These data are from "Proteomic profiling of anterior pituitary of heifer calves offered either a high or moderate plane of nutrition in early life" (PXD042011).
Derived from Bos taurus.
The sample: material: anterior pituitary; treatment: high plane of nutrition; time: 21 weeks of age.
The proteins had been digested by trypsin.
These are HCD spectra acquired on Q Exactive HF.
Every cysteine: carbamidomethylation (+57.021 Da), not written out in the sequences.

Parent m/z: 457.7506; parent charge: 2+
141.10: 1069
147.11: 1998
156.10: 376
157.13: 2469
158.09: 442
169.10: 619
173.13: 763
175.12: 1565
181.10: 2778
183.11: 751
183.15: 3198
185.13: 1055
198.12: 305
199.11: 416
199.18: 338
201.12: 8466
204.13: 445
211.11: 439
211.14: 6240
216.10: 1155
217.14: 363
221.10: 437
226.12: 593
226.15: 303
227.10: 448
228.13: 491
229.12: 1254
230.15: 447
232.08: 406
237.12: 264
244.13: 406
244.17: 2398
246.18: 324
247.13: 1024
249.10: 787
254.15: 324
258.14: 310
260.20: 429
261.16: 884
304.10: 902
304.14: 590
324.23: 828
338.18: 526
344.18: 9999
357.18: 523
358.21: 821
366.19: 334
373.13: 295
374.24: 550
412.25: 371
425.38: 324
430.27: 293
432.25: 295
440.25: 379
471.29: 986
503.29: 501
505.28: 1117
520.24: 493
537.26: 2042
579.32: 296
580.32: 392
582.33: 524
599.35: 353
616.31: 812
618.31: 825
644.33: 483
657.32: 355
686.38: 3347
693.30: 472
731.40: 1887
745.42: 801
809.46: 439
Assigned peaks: {"147.11": "y1 +K", "244.17": "y2 +P", "358.21": "y3 +N", "471.29": "y4 +L", "599.35": "y5 +Q", "686.38": "y6 +S", "229.12": "b2 +DL", "226.15": "y2-18", "582.33": "y5-17", "211.11": "b2-18", "201.12": "a2"}
Call: DLSQLNPK
How sure: near certain
Other possibilities: nothing close
Calculated monoisotopic mass: 913.4869 Da
Backbone bonds with an ion: 6 of 7
Protein match: THUMP domain-containing protein 1 (THUMPD1, Q24K03)
Species: Bos taurus
Residues whose order the peaks leave open: D1-L2